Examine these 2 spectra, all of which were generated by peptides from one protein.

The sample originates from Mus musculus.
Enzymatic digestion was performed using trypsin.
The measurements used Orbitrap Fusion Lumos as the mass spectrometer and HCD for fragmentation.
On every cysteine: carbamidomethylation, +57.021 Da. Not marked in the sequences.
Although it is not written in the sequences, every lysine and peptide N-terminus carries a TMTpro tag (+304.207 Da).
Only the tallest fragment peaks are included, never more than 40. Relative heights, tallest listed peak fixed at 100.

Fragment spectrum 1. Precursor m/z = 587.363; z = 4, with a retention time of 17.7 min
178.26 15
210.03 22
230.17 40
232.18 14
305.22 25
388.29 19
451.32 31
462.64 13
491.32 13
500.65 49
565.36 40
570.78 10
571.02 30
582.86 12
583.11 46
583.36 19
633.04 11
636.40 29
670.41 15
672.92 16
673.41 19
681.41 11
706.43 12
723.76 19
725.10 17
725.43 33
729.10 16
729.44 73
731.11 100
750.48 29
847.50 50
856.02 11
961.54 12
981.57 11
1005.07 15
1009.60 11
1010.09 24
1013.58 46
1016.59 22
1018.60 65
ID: SKKENPNANK
How sure: 0.99
Peak assignments: 305.22 = cleaved tag, 451.32 = y1, 462.64 = b4^3, 500.65 = b5^3, 565.36 = y2, 571.02 = b7^3, 582.86 = prec-H2O^4, 583.11 = prec-NH3^4, 583.36 = prec-NH3^4 isotope, 636.40 = y3, 750.48 = b5^2, 847.50 = y5, 856.02 = b7^2, 961.54 = y6

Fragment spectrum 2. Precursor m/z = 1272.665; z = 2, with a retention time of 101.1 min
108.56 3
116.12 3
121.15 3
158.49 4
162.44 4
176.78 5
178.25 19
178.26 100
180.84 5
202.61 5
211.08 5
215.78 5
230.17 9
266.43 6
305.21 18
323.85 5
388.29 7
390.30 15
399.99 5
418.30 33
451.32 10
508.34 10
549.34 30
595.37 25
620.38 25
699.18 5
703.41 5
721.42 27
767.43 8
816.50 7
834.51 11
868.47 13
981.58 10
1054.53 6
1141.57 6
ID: LMATLFSTYASADTGDSGK
How sure: 0.99
Peak assignments: 305.21 = cleaved tag, 390.30 = a1, 418.30 = b1, 451.32 = y1, 508.34 = y2, 549.34 = b2, 595.37 = y3, 620.38 = b3, 703.41 = b4-H2O, 721.42 = b4, 767.43 = y5, 816.50 = b5-H2O, 834.51 = b5, 868.47 = y6, 981.58 = b6, 1054.53 = y8, 1141.57 = y9

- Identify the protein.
  Myosin-6 (Myh6, Q02566).